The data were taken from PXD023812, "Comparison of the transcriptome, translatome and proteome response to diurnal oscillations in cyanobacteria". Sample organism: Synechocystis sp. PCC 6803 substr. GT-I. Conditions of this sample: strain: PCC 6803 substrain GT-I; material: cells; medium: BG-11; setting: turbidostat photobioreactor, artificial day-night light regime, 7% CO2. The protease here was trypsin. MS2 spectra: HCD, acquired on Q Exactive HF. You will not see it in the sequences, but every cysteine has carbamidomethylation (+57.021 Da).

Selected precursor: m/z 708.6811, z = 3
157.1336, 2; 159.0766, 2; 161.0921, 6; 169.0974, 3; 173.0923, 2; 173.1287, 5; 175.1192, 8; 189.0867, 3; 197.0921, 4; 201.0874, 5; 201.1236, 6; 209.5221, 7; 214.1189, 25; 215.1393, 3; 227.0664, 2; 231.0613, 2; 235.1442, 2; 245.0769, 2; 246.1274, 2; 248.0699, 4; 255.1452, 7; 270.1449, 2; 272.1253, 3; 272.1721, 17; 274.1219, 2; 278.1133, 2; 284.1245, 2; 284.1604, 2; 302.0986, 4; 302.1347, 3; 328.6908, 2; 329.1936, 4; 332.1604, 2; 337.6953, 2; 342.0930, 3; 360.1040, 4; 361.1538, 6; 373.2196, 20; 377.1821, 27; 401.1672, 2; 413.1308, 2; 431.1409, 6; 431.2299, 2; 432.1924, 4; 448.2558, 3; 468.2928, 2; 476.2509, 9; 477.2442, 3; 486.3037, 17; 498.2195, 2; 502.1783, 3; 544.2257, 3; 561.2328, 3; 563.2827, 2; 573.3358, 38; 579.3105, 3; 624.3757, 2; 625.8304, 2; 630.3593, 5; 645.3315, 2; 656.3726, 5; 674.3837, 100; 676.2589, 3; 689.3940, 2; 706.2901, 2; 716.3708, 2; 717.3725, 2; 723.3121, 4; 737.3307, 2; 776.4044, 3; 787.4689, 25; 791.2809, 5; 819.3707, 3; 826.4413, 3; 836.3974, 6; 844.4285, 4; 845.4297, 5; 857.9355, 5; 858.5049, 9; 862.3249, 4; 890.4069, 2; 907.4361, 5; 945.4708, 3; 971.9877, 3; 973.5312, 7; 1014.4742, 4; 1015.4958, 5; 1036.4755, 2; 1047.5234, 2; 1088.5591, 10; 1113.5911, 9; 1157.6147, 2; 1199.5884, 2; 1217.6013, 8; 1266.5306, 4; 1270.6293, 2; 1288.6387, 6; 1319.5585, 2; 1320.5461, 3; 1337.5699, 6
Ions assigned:
  161.0921 internal TS-CO
  173.0923 internal AE-CO
  173.1287 internal SL-CO
  175.1192 y1
  189.0867 internal TS
  197.0921 b2-NH3
  201.0874 internal AE
  201.1236 internal SL
  214.1189 b2
  215.1393 internal IT
  227.0664 internal ED-H2O
  231.0613 internal DD
  235.1442 y4-NH3²⁺
  245.0769 internal ED
  246.1274 internal CL-CO
  248.0699 internal SC
  255.1452 y2-NH3
  272.1721 y2
  274.1219 internal CL
  278.1133 internal NY
  302.0986 internal DDA
  328.6908 y6-H2O²⁺
  337.6953 y6²⁺
  342.0930 internal EDD-H2O
  360.1040 internal EDD
  361.1538 internal SCL
  373.2196 y3
  377.1821 b3
  431.1409 internal AEDD
  432.1924 internal SCLA
  448.2558 a4
  468.2928 y4-H2O
  476.2509 b4
  486.3037 y4
  563.2827 b5
  573.3358 y5
  656.3726 y6-H2O
  674.3837 y6
  706.2901 b6-NH3
  723.3121 b6
  787.4689 y7
  819.3707 b7-NH3
  836.3974 b7
  858.5049 y8
  890.4069 b8-NH3
  907.4361 b8
  973.5312 y9
  1036.4755 b9
  1088.5591 y10
  1199.5884 y11-H2O
  1217.6013 y11
  1266.5306 b11
  1270.6293 y12-H2O
  1288.6387 y12
  1319.5585 b12-H2O
  1320.5461 b12-NH3
  1337.5699 b12
Best hit: VNYVSCLAEDDAITSLTPR - 0.99
Modified residues: only the fixed ones
Theoretical neutral mass: 2123.0205 Da
Cleavages seen: 17 of 18
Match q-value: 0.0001
Organism: Synechocystis sp.
Measured neutral mass: 2123.021 Da
Residues whose order the peaks leave open: V1-N2